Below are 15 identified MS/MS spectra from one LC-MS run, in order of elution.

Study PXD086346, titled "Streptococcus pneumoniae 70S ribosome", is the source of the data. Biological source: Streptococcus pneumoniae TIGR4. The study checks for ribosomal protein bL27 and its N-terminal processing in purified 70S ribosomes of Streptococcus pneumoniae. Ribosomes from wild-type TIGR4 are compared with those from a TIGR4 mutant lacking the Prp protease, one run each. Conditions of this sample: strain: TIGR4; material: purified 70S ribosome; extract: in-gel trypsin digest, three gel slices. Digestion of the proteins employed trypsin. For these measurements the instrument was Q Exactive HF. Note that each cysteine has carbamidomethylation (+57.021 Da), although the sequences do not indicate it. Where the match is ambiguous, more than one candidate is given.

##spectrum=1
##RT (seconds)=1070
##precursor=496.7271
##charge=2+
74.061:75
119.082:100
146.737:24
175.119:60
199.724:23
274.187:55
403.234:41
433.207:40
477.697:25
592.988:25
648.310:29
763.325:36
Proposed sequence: TQDNMEVR
Probability: 99%
Explained intensity: 56%; Measured neutral mass: 991.440 Da
Fragment matches: 74.061 = a1, 175.119 = y1, 274.187 = y2, 403.234 = y3, 648.310 = y5, 763.325 = y6

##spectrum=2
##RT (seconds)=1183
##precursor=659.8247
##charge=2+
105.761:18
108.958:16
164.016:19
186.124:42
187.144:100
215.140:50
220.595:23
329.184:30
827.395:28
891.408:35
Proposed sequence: TLNVGSM(+15.99)AHSTGK
Probability: 90%
Explained intensity: 79%; Measured neutral mass: 1317.635 Da
Fragment matches: 186.124 = y2-18, 187.144 = a2, 215.140 = b2, 329.184 = b3, 827.395 = y9-64, 891.408 = y9

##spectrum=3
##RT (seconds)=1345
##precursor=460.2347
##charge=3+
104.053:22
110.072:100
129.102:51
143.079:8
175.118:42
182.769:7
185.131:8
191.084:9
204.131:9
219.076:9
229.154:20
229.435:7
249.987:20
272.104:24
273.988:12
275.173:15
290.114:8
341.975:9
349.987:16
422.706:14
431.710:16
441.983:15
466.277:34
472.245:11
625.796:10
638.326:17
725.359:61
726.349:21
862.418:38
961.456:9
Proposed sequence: KASMVHSGDYKR
Probability: 99%
Explained intensity: 62%; Measured neutral mass: 1377.682 Da
Fragment matches: 104.053 = Imm-M, 110.072 = Imm-H, 175.118 = y1, 272.104 = internal ASM-18, 290.114 = internal ASM, 422.706 = y7-18^2, 431.710 = y7^2, 466.277 = y3, 472.245 = y8-18^2, 625.796 = y11^2, 638.326 = y5, 725.359 = y6, 862.418 = y7

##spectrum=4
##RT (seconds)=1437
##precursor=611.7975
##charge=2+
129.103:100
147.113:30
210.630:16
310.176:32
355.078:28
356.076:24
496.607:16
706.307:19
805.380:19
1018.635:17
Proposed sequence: KASMVHSGDYK
Probability: 90%
Explained intensity: 66%; Measured neutral mass: 1221.580 Da
Fragment matches: 129.103 = y1-18, 147.113 = y1, 310.176 = y2, 706.307 = y6, 805.380 = y7

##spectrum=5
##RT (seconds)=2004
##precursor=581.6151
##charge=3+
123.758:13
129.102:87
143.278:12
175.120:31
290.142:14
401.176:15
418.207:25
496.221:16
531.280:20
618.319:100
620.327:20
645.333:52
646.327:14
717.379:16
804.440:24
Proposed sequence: TKEQHEADSVSLQDR
Probability: 90%
Explained intensity: 48%; Measured neutral mass: 1741.823 Da
Fragment matches: 175.120 = y1, 290.142 = y2, 401.176 = y3-17, 418.207 = y3, 531.280 = y4, 618.319 = y5, 717.379 = y6

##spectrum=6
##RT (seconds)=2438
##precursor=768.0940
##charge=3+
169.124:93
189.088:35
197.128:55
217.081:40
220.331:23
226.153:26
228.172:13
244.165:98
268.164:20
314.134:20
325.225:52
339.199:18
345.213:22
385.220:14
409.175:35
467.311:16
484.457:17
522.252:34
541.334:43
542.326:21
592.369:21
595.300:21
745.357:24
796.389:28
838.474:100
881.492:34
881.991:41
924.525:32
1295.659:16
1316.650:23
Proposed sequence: SEPVKPAVAKEEAKPAEPVTPK
Probability: 90%
Explained intensity: 51%; Measured neutral mass: 2301.260 Da
Fragment matches: 189.088 = a2, 217.081 = b2, 226.153 = y2-18, 244.165 = y2, 268.164 = internal PAV, 314.134 = b3, 325.225 = internal PVK, 345.213 = y3, 541.334 = y5, 838.474 = y8, 881.492 = y17^2, 881.991 = y17^2 isotope

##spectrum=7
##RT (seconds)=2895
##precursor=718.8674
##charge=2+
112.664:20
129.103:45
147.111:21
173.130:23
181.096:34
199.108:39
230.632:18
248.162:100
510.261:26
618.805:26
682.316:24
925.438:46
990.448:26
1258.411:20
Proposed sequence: LSPTIDKGDFDTK
Probability: 99%
Explained intensity: 75%; Measured neutral mass: 1435.720 Da
Fragment matches: 129.103 = y1-18, 147.111 = y1, 173.130 = a2, 199.108 = internal PT, 248.162 = y2, 510.261 = y4, 618.805 = y11^2, 682.316 = y6, 925.438 = y8

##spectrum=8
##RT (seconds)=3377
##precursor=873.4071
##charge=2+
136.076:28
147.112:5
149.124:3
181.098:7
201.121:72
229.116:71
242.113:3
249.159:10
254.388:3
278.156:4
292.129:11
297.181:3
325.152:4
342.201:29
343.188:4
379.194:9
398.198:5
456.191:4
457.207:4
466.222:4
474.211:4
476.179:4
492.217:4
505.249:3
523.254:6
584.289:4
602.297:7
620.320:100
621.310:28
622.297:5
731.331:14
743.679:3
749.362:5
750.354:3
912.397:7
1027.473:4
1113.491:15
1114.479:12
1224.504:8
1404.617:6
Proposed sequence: DILYQSNYEPGSTMK
Probability: 99%
Explained intensity: 58%; Measured neutral mass: 1744.800 Da
Fragment matches: 136.076 = Imm-Y, 147.112 = y1, 201.121 = a2, 229.116 = b2, 242.113 = internal PGS, 278.156 = y2, 292.129 = internal YQ, 342.201 = b3, 379.194 = y3, 505.249 = y5-18, 523.254 = y5, 602.297 = y6-18, 731.331 = y7-18, 749.362 = y7, 750.354 = y13-18^2, 912.397 = y8, 1113.491 = y10, 1224.504 = y11-17, 1404.617 = y12

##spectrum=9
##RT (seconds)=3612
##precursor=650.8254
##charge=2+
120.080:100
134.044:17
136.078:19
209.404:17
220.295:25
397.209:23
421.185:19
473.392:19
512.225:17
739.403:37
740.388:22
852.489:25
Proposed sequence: EGDFITIQSYK
Probability: 90%
Explained intensity: 60%; Measured neutral mass: 1299.636 Da
Fragment matches: 120.080 = Imm-F, 136.078 = Imm-Y, 397.209 = y3, 739.403 = y6, 852.489 = y7

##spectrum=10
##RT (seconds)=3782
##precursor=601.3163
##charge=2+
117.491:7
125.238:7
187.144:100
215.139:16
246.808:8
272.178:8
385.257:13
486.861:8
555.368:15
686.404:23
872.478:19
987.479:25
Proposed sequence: TLDGEMGILPR
Probability: 99%
Explained intensity: 85%; Measured neutral mass: 1200.618 Da
Fragment matches: 187.144 = a2, 215.139 = b2, 385.257 = y3, 555.368 = y5, 686.404 = y6, 872.478 = y8, 987.479 = y9

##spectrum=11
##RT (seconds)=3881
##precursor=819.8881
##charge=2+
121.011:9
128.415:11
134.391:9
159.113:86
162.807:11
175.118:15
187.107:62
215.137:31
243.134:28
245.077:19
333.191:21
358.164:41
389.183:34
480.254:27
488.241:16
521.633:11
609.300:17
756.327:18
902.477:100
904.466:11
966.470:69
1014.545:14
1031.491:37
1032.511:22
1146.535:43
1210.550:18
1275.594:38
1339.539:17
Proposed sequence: SVIEDEPLM(+15.99)EFGTR
Probability: 99%
Explained intensity: 57%; Measured neutral mass: 1637.762 Da
Fragment matches: 159.113 = a2, 175.118 = y1, 187.107 = b2, 333.191 = y3, 480.254 = y4, 609.300 = y5, 756.327 = y6, 902.477 = y8-64, 966.470 = y8, 1146.535 = y10-64, 1210.550 = y10

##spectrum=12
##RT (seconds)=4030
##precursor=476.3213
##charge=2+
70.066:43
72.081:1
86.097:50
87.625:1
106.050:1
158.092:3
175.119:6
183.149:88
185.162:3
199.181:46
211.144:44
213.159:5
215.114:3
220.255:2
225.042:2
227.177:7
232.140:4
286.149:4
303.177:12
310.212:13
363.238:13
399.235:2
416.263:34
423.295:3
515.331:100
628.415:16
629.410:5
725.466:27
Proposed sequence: LIPIVLAGR
Probability: 99%
Explained intensity: 98%; Measured neutral mass: 950.628 Da
Fragment matches: 70.066 = Imm-P, 72.081 = Imm-V, 86.097 = Imm-L/I, 158.092 = y1-17, 175.119 = y1, 183.149 = internal IP-28, 199.181 = a2, 211.144 = internal IP, 213.159 = internal IV, 215.114 = y2-17, 227.177 = b2, 232.140 = y2, 286.149 = y3-17, 303.177 = y3, 310.212 = internal PIV, 363.238 = y7^2, 399.235 = y4-17, 416.263 = y4, 423.295 = internal IPIV, 515.331 = y5, 628.415 = y6, 725.466 = y7

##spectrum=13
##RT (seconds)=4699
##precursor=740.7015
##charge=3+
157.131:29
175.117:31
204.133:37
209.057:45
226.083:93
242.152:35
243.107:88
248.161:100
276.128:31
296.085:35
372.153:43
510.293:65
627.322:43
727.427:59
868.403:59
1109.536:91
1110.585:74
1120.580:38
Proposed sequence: NQELQFTHILQEGGDYVTK
Probability: 90%
Explained intensity: 54%; Measured neutral mass: 2219.083 Da
Fragment matches: 226.083 = b2-17, 243.107 = b2, 248.161 = y2, 372.153 = b3, 510.293 = y4, 868.403 = y8, 1109.536 = y10

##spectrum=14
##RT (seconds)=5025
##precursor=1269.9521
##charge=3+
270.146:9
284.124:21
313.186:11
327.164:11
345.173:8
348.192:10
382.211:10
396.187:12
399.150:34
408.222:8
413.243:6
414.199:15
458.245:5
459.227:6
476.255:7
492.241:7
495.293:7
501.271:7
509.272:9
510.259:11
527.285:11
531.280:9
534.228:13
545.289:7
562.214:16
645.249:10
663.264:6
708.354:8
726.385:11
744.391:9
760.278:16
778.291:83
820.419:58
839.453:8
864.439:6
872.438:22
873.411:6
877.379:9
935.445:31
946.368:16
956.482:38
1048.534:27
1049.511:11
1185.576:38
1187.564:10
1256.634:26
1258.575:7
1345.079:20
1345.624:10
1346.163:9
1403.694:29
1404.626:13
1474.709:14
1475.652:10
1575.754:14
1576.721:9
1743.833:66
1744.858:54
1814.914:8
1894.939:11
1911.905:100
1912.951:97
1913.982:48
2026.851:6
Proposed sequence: GSVTSIQAIYVPADDYTDPAPATAFAHLDSTTNLER
Probability: 90%
Explained intensity: 48%; Measured neutral mass: 3806.834 Da
Fragment matches: 270.146 = internal PAT, 284.124 = internal PAD, 313.186 = internal IQA, 327.164 = b4-18, 345.173 = b4, 348.192 = internal AIY, 399.150 = internal PADD, 414.199 = b5-18, 459.227 = y8-18^2, 509.272 = internal PAPATA, 527.285 = b6-18, 531.280 = y4, 545.289 = b6, 562.214 = internal PADDY, 663.264 = internal PADDYT, 726.385 = b8-18, 744.391 = b8, 820.419 = y7, 839.453 = b9-18, 872.438 = y16^2, 935.445 = y8, 956.482 = y18^2, 1048.534 = y9, 1185.576 = y10, 1256.634 = y11, 1403.694 = y12, 1474.709 = y13, 1575.754 = y14, 1743.833 = y16, 1814.914 = y17, 1894.939 = y18-17

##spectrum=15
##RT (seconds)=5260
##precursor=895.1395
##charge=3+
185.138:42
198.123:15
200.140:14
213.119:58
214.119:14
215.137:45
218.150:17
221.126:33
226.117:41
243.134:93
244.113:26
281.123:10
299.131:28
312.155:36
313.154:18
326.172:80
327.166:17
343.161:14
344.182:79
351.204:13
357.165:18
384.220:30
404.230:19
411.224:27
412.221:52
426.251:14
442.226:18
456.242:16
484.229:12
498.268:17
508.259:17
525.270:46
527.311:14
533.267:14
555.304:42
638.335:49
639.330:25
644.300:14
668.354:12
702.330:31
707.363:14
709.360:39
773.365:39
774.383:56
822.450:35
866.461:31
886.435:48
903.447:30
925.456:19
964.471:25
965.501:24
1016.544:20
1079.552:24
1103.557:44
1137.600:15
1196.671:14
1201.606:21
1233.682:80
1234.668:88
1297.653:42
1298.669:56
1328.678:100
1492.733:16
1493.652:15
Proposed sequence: VLAGDVPDVVNIYPQSIELQEWAK
Probability: 90%
Explained intensity: 25%; Measured neutral mass: 2682.397 Da
Fragment matches: 218.150 = y2, 312.155 = internal DVP, 343.161 = internal AGDV, 404.230 = y3, 411.224 = internal VPDV, 456.242 = b5, 527.311 = a6, 533.267 = y4, 555.304 = b6, 644.300 = y5-17, 668.354 = internal PQSIEL, 866.461 = b9, 886.435 = y7-17, 903.447 = y7, 1016.544 = y8, 1079.552 = b11, 1103.557 = y9, 1328.678 = y11